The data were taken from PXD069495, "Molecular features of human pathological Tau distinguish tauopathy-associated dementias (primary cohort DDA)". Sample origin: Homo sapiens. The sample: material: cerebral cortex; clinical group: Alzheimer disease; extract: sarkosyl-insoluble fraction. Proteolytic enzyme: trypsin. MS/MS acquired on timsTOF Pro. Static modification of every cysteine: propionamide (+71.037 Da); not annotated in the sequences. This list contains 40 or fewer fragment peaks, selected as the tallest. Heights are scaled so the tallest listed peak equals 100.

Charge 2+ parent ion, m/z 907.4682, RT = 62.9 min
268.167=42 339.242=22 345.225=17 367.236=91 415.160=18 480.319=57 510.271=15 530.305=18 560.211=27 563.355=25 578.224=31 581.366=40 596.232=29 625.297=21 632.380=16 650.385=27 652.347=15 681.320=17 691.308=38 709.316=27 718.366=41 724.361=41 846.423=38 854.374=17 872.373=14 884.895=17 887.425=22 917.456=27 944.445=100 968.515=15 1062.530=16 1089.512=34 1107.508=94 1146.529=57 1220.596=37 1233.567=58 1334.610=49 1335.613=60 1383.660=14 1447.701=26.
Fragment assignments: 268.167 = b3 | 339.242 = a4 | 345.225 = y3 | 367.236 = b4 | 480.319 = b5 | 530.305 = y5 | 563.355 = b6-H2O | 581.366 = b6 | 650.385 = b7-H2O | 718.366 = y7 | 724.361 = y15++ | 846.423 = y8 | 917.456 = y9 | 968.515 = b11 | 1089.512 = y11 | 1146.529 = y12 | 1233.567 = y13 | 1334.610 = y14 | 1335.613 = y14 M+1 | 1447.701 = y15
Sequence: (+26.02)-AIGVLTSGGDAQGMNAAVR - 90%
Mods: an acetaldehyde adduct on the N-terminus; Calculated mass: 1812.9152 Da; Precursor mass error: +3.6 ppm; Cleavages seen: 11 of 18; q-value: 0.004; Measured neutral mass: 1812.922 Da; Stretches of unproven order: A1-G3, G9-D10, G13-M14, N15-A16, A17-R19